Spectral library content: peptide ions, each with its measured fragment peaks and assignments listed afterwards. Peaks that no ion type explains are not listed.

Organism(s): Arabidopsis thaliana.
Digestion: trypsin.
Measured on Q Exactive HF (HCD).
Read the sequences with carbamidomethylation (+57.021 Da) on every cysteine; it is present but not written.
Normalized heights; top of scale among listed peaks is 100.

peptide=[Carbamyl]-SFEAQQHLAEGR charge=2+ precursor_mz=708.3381
[175.119, 19%] "y1"
[232.140, 61%] "y2"
[260.103, 47%] "b2-H2O"
[277.119, 21%] "internal FE"
[278.114, 19%] "b2"
[361.183, 20%] "y3"
[407.156, 49%] "b3"
[432.219, 62%] "y4"
[461.230, 13%] "y8-NH3(2+)"
[478.194, 23%] "b4"
[505.263, 32%] "y9(2+)"
[545.304, 56%] "y5"
[560.779, 10%] "y10-H2O(2+)"
[561.277, 11%] "y10-H2O(2+) 13C"
[569.784, 16%] "y10(2+)"
[643.318, 21%] "y11(2+)"
[682.364, 100%] "y6"
[699.824, 30%] "prec-NH3(2+)"
[793.400, 19%] "y7-NH3"
[810.422, 78%] "y7"
[871.364, 11%] "b7"
[921.455, 19%] "y8-NH3"
[938.480, 64%] "y8"
[992.491, 12%] "y9-NH3"
[1009.517, 79%] "y9"
[1138.560, 37%] "y10"
Estimated confidence: highly likely

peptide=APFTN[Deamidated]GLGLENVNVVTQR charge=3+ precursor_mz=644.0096
[141.102, 8%] "a2"
[169.097, 12%] "b2"
[175.119, 22%] "y1"
[186.124, 19%] "internal NV-CO"
[201.123, 7%] "internal VT"
[214.119, 13%] "internal NV"
[226.083, 8%] "internal EN-H2O"
[244.093, 7%] "internal EN"
[387.197, 7%] "y3-NH3"
[404.225, 36%] "y3"
[503.294, 69%] "y4"
[602.364, 36%] "y5"
[699.383, 11%] "y6-NH3"
[716.406, 100%] "y6"
[741.358, 9%] "b8-H2O"
[759.367, 26%] "b8"
[815.479, 11%] "y7"
[844.453, 7%] "a9"
[854.441, 8%] "b9-H2O"
[872.451, 20%] "b9"
[912.489, 8%] "y8-NH3"
[929.519, 17%] "y8"
[1001.493, 18%] "b10"
[1041.534, 7%] "y9-NH3"
[1058.557, 7%] "y9"
[1115.536, 22%] "b11"
Estimated confidence: highly likely